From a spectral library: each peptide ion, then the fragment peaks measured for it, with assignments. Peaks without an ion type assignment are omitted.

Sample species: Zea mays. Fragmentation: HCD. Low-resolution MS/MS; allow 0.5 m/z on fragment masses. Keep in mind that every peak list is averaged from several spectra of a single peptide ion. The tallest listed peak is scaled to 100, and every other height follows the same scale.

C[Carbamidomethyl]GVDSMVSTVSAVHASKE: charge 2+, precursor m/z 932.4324
276.24 (13) <y2>;
363.23 (17) <y3>;
571.33 (66) <y5>;
670.39 (18) <y6>;
741.47 (16) <y7>;
852.62 (13) <y17^2>;
927.59 (15) <y9>;
1028.59 (31) <y10>;
1115.64 (100) <y11>;
1116.65 (65) <y11+i>;
1214.69 (47) <y12>;
1215.67 (28) <y12+i>;
1345.69 (16) <y13>
Reliability: secure, 99%

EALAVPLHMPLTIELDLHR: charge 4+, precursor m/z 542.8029
183.18 (38) <b2-18>;
296.24 (80) <b3-18>;
367.28 (41) <b4-18>;
368.27 (9) <b4-18+i>;
391.97 (13) <y6^2>;
562.66 (41) <y14^3>;
653.49 (76) <y5>;
654.48 (29) <y5+i>;
738.19 (20) <y12^2>;
782.51 (100) <y6>;
895.63 (36) <y7>;
996.65 (27) <y8>;
1206.75 (60) <y10>;
1207.71 (31) <y10+i>
Reliability: secure, 99%

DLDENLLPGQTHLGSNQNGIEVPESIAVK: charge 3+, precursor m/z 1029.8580
147.18 (6) <y1>;
201.16 (13) <a2>;
228.23 (8) <y2-18>;
229.14 (9) <b2>;
317.32 (8) <y3>;
344.19 (10) <b3>;
517.38 (9) <y5>;
569.40 (6) <b5-18>;
570.33 (9) <b5-17>;
587.37 (13) <b5>;
682.38 (6) <b6-18>;
683.36 (14) <b6-17>;
684.41 (6) <b6-17+i>;
700.40 (27) <b6>;
701.41 (10) <b6+i>;
743.52 (42) <y7>;
744.52 (17) <y7+i>;
813.53 (8) <b7>;
842.65 (10) <y8>;
971.63 (17) <y9>;
972.65 (6) <y9+i>;
997.28 (12) <y19^2>;
1138.43 (100) <y22^2>;
1141.57 (9) <y11>;
1195.00 (19) <y23^2>;
1255.80 (5) <y12>;
1641.94 (6) <y16>
Reliability: secure, 99%

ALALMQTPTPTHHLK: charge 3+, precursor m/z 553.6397
147.19 (7) <y1>;
157.18 (100) <a2>;
185.15 (67) <b2>;
199.19 (7) <y3^2>;
243.14 (7) <y2-17>;
256.25 (28) <b3>;
260.18 (30) <y2>;
366.94 (7) <y6^2>;
397.35 (16) <y3>;
465.94 (11) <y8^2>;
516.43 (13) <y9^2 or y4-18>;
534.37 (11) <y4>;
636.98 (11) <y11-18^2>;
646.01 (16) <y11^2>;
693.52 (7) <y12-18^2>;
702.65 (11) <y12^2>;
729.06 (11) <y13-18^2>;
732.53 (42) <y6>;
733.53 (11) <y6+i>;
738.12 (17) <y13^2>;
833.58 (7) <y7>;
912.61 (16) <y8-18>;
930.64 (93) <y8>;
931.62 (28) <y8+i>;
1013.59 (5) <y9-18>;
1031.62 (33) <y9>;
1032.59 (11) <y9+i>;
1142.69 (9) <y10-17>
Reliability: secure, 99%